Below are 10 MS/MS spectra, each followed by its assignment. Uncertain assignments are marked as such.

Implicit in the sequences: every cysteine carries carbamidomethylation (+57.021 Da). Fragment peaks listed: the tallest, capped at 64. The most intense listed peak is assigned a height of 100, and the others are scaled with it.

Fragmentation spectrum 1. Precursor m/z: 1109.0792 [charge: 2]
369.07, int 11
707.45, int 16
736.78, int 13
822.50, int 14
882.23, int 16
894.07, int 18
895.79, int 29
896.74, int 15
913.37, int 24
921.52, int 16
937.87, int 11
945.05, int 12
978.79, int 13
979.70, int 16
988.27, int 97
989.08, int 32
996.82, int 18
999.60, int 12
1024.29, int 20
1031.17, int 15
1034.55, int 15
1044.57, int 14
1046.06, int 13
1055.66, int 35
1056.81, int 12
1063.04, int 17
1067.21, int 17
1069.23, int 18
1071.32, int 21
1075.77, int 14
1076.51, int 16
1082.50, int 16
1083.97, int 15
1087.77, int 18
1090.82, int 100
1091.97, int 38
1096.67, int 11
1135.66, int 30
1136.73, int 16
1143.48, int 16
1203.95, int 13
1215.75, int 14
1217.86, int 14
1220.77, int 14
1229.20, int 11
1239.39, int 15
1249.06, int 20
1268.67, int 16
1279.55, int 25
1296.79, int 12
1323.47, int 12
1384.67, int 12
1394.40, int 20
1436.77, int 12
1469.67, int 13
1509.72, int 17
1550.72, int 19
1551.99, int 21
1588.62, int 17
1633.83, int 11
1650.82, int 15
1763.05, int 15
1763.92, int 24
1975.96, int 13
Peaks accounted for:
707.45: y_7
822.50: y_8 +D
921.52: y_9 +V
1034.55: y_10 +I
1135.66: y_11 +T
1436.77: y_14 +STI
1550.72: y_15 +N
988.27: y_19^2
1509.72: b_14
1650.82: b_16-NH3
1763.92: b_17-NH3
1763.05: y_17 or b_17-H2O
1136.73: y_11 iso1
Leading candidate: IKPDPDNSTITIVDTGIGMTK with an M+1 precursor - 98%
Modified residues: none | Bond coverage: 8 of 20 | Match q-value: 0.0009

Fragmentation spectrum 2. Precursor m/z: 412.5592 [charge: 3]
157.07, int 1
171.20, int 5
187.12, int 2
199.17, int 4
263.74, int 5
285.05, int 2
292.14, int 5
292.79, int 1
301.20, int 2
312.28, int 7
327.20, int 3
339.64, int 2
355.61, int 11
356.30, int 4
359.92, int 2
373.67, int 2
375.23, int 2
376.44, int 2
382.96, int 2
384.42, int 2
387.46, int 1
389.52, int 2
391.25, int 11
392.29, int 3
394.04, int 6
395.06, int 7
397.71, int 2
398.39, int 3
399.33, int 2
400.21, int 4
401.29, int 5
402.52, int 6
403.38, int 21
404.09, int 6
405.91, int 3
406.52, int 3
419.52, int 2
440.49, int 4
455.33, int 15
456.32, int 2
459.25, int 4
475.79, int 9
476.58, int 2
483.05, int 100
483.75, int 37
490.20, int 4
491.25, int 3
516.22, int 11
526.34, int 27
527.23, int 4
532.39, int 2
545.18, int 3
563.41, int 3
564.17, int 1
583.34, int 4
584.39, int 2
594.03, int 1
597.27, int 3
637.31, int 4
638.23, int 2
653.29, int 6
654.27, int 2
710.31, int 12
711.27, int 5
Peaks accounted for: -
Leading candidate: unknown

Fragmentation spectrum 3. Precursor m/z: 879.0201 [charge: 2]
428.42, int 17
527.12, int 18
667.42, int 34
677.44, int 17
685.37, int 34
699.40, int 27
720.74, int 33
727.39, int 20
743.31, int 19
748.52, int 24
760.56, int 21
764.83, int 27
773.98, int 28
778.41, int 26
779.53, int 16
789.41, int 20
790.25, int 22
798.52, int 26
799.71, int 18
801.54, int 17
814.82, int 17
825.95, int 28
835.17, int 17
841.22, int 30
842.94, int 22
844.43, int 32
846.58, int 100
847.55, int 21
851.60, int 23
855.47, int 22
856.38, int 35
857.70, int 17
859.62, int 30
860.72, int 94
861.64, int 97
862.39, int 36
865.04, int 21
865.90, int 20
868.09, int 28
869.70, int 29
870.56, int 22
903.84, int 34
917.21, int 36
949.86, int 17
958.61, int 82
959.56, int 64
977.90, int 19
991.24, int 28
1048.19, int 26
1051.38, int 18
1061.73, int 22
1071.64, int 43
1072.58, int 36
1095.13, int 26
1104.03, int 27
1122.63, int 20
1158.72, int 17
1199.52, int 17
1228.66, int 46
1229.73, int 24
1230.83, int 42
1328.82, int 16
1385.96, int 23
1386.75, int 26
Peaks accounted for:
748.52: y_6
861.64: y_7 +L
958.61: y_8 +P
1071.64: y_9 +I
1385.96: y_12 +NSI
685.37: b_7
798.52: b_8 +I
667.42: b_7-H2O
869.70: parent-H2O^2
799.71: b_8 iso1
959.56: y_8 iso1
1072.58: y_9 iso1
Leading candidate: ISGLNSIIPLLELVM[+15.9949]K with an M+1 precursor - 65%

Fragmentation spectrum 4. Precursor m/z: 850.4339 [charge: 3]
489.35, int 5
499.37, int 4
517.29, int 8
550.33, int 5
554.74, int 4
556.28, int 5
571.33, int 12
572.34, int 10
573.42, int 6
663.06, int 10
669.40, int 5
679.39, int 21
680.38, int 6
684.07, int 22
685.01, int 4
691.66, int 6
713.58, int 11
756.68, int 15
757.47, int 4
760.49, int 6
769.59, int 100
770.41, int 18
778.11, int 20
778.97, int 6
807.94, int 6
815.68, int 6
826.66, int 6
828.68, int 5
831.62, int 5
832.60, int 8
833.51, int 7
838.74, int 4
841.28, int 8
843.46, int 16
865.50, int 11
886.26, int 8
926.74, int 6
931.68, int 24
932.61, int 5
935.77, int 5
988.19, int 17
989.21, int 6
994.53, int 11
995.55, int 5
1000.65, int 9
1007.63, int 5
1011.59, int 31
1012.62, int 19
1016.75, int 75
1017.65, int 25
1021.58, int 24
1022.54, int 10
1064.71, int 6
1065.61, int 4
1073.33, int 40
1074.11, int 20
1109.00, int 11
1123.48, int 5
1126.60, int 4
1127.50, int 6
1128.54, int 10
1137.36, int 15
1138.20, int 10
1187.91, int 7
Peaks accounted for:
550.33: y_4
679.39: y_5 +E
865.50: y_7 +SV
994.53: y_8 +E
1123.48: y_9 +E
769.59: y_13^2
931.68: y_16^2 +RPA
988.19: y_17^2 +L
1016.75: y_18^2 +G
1073.33: y_19^2 +L
1109.00: y_20^2 +A
1137.36: y_21^2 +G
517.29: b_6
843.46: b_9 +GLR
1011.59: b_11 +PA
713.58: b_15^2
778.11: b_16^2 +E
499.37: b_6-H2O
669.40: b_8-H2O
680.38: y_5 iso1
995.55: y_8 iso1
1012.62: b_11 iso1
Leading candidate: AGFGALGLRPAPPGYEESVEEFVR with an M+1 precursor - 99%
Modified residues: none | Bond coverage: 13 of 23 | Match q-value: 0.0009

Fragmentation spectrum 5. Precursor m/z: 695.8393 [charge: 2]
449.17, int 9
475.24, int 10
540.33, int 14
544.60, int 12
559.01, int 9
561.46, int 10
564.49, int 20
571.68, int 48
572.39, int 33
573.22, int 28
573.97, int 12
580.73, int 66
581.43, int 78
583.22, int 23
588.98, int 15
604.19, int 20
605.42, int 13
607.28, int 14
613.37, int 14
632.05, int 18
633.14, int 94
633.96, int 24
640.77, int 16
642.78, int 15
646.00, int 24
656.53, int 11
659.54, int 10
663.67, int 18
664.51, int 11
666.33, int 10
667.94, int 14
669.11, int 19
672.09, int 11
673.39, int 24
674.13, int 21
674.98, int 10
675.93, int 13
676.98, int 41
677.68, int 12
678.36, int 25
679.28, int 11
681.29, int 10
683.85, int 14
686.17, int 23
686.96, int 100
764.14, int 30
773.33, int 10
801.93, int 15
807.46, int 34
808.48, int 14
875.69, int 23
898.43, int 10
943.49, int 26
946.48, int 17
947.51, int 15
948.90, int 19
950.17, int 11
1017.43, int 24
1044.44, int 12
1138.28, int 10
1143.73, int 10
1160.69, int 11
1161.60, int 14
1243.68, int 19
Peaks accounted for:
475.24: y_4
604.19: y_5 +E
946.48: y_8 +DQV
1017.43: y_9 +A
559.01: b_5
1243.68: b_11
898.43: b_8-NH3
Leading candidate: MLQADQVEQAEK with an M+1 precursor - 99%
Modified residues: none | Bond coverage: 6 of 11 | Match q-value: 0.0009

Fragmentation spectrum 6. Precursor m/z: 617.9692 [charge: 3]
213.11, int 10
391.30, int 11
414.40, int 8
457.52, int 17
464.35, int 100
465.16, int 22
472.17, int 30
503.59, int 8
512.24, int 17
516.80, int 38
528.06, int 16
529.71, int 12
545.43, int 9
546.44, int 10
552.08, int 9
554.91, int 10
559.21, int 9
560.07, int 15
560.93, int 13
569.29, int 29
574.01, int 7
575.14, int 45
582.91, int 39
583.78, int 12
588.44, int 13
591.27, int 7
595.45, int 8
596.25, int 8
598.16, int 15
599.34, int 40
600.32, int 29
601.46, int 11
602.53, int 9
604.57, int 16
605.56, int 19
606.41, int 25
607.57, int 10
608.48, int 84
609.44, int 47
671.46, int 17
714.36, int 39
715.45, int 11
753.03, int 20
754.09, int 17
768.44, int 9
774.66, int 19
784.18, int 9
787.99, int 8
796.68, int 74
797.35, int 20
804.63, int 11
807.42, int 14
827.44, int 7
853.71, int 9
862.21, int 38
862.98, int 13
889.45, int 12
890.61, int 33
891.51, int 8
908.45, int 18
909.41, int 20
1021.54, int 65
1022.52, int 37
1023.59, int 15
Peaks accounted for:
714.36: y_6
827.44: y_7 +I
529.71: y_9^2 +ET
598.16: y_10^2 +H
671.46: y_11^2 +F
753.03: y_12^2 +Y
796.68: y_13^2 +S
862.21: y_14^2 +M
575.14: y_14^3
890.61: y_15^2 +G
804.63: b_14^2
715.45: y_6 iso1
Leading candidate: AGMSYFHETIWNGLPK with an M+1 precursor - 99%
Modified residues: none | Bond coverage: 10 of 15 | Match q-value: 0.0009

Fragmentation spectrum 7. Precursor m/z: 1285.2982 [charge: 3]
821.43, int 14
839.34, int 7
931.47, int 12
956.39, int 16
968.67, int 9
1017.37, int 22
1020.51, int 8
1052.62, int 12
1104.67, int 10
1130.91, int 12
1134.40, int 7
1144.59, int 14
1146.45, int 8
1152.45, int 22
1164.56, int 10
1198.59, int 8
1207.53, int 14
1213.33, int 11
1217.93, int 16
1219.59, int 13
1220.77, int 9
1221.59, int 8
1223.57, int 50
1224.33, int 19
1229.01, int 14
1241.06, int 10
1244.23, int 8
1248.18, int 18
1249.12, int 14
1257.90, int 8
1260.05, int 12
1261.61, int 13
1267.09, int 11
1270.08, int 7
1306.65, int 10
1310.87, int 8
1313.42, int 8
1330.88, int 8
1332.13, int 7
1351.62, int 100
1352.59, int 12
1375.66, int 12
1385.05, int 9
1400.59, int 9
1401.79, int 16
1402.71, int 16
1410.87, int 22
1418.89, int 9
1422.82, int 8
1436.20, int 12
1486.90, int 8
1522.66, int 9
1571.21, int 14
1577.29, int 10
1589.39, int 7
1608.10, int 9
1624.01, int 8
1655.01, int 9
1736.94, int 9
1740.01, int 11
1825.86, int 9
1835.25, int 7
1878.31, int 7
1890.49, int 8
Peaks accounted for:
821.43: y_7
1017.37: y_9 +PV
1104.67: y_10 +S
1306.65: y_12 +DS
1522.66: y_14 +TD
1351.62: y_25^2
1401.79: y_26^2 +T
1736.94: y_32^2
1835.25: y_34^2 +PV
1223.57: y_34^3
1152.45: b_11
1418.89: b_27^2
1740.01: b_33^2
1134.40: b_11-H2O
1207.53: b_23-H2O^2
Leading candidate: AIPVSVEQQVTPPPKEDVSVETTDDSSPVSEETDIK with an M+1 precursor - 90%
Modified residues: none | Bond coverage: 10 of 35 | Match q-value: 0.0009

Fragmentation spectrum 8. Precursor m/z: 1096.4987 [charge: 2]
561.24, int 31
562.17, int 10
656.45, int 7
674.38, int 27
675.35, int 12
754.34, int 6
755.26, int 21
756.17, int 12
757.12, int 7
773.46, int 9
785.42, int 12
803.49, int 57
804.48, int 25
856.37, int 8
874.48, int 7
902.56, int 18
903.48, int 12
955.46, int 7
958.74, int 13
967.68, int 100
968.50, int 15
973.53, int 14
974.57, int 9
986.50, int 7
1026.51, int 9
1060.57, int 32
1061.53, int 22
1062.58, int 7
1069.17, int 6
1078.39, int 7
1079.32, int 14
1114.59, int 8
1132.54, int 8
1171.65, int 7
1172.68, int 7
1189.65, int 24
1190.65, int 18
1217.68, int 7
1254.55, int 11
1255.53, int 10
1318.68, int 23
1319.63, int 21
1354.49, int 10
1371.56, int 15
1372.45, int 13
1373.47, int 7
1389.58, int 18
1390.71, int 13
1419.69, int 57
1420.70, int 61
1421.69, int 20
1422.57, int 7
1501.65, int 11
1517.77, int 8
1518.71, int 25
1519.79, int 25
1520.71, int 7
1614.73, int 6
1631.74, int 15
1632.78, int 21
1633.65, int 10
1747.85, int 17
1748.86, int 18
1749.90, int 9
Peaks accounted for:
561.24: y_5
674.38: y_6 +I
803.49: y_7 +E
902.56: y_8 +V
973.53: y_9 +A
1060.57: y_10 +S
1189.65: y_11 +E
1318.68: y_12 +E
1419.69: y_13 +T
1632.78: y_15 +NV
1747.85: y_16 +N[+0.9840]
967.68: y_17^2 +W
773.46: b_6
1132.54: b_9 +TEE
1389.58: b_12 +SAV
1631.74: b_14 +EI
785.42: y_7-H2O
955.46: y_9-H2O
1171.65: y_11-H2O
1172.68: y_11-NH3
755.26: b_6-H2O
856.37: b_7-H2O
986.50: b_8-NH3
1371.56: b_12-H2O
1501.65: b_13-NH3
1518.71: y_14 or b_13
562.17: y_5 iso1
675.35: y_6 iso1
756.17: b_6-H2O iso1
804.48: y_7 iso1
903.48: y_8 iso1
974.57: y_9 iso1
1061.53: y_10 iso1
1190.65: y_11 iso1
1319.63: y_12 iso1
1372.45: b_12-H2O iso1
1390.71: b_12 iso1
1420.70: y_13 iso1
1633.65: y_15 iso1
1748.86: y_16 iso1
Leading candidate: EEWN[+0.9840]NVTEESAVEIGDELK - 40%; else EEWNN[+0.9840]VTEESAVEIGDELK - 40%
Same sequence; the site is what is uncertain.

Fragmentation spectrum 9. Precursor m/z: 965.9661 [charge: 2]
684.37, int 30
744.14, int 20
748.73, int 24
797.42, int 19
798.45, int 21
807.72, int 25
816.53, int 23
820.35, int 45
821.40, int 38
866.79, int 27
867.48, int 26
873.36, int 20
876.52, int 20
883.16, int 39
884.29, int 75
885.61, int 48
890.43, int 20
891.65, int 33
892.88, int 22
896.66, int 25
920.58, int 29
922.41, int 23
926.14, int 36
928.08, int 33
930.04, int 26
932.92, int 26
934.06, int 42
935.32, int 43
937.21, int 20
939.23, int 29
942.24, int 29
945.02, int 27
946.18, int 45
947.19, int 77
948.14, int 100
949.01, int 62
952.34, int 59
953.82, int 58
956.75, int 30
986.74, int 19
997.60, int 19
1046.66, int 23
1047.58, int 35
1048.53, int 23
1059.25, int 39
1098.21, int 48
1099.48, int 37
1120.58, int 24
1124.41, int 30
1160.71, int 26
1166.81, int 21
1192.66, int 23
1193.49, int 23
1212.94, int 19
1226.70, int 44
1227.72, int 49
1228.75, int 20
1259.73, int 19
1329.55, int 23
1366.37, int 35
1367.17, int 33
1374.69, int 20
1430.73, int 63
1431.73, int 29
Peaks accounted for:
684.37: y_6
797.42: y_7 +I
884.29: y_8 +S
1098.21: y_10 +DV
1226.70: y_11 +Q
1430.73: y_13 +GF
873.36: y_16^2 +DAE
930.04: y_17^2 +L
947.19: b_9
956.75: parent-H2O^2
1431.73: y_13 iso1
Leading candidate: ALDAEGFQDVSIMAYTAK with an M+1 precursor - 99%
Modified residues: none | Bond coverage: 9 of 17 | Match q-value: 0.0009

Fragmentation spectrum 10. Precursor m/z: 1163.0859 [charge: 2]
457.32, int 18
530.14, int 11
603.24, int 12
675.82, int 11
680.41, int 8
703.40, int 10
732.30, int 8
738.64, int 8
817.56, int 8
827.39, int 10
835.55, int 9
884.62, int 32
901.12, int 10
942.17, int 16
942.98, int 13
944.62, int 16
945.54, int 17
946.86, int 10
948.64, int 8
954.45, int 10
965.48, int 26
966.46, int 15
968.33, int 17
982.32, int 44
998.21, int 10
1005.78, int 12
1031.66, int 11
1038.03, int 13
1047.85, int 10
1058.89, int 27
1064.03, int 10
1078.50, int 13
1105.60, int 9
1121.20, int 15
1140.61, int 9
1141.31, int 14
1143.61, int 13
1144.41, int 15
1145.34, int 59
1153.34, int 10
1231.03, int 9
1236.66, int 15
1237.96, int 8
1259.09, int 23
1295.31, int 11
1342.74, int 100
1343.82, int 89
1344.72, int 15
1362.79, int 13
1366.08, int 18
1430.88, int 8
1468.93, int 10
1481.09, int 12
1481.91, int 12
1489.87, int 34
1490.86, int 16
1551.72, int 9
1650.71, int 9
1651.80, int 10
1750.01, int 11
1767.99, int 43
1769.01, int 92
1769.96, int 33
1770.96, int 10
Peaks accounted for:
944.62: y_10
1342.74: y_14
1489.87: y_15 +F
1105.60: y_21^2
457.32: b_4
1551.72: b_14
1650.71: b_15 +V
1750.01: b_16 +V
965.48: b_8-H2O
1343.82: y_14 iso1
1490.86: y_15 iso1
1651.80: b_15 iso1
Leading candidate: DLLN[+0.9840]SYEFPGDEVAVVTGSALK - 40%; else DLLNSYEFPGDEVAVVTGSALK with an M+1 precursor - 10%
Either deamidation, or the instrument picked a heavier isotope.

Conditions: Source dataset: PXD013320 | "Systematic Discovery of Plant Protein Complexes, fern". Sample organism: Ceratopteris richardii. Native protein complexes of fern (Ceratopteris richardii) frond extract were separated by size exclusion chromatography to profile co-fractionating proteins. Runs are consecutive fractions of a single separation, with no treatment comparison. Proteolysis: trypsin. Spectra from Orbitrap Fusion. Fragment m/z values are accurate only to about 0.5.